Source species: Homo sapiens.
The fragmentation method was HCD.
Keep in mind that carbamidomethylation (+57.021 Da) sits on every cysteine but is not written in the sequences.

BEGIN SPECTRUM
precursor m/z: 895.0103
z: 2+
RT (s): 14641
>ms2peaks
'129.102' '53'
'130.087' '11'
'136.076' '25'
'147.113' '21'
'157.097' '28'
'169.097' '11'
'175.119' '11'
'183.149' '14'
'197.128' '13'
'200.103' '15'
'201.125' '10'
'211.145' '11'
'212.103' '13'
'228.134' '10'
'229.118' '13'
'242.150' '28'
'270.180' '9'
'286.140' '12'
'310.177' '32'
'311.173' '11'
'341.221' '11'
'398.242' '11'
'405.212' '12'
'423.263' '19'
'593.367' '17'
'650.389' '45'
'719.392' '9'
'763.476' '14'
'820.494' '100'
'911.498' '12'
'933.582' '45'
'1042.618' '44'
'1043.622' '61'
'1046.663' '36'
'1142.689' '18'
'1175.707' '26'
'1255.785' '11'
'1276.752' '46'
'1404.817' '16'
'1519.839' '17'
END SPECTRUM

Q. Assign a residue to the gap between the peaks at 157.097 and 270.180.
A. The gap amounts to 113.083; the matching residue is leucine or isoleucine (L/I) at residue mass 113.084.

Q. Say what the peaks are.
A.
y1: 147.11
y2: 310.18
y3: 423.26
y5: 593.37
y6: 650.39
y7: 763.48
y8: 820.49
y9: 933.58
y10: 1046.66
y11: 1175.71
y12: 1276.75
y14: 1404.82
y15: 1519.84
b2: 157.10
b3: 270.18
y1-NH3: 130.09
a2: 129.10
internal LD-CO: 201.13
internal GLG: 228.13
internal LD: 229.12
internal LDG: 286.14
internal LGLG: 341.22
Y immonium: 136.08

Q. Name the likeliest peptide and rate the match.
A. GVLDGATELLGLGGLLYK
Reliability: 99%
Not ruled out: n/a

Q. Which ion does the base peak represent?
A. You are looking at y8 at m/z 820.494, which corresponds to the last 8 residues (GLGGLLYK), charge 1+.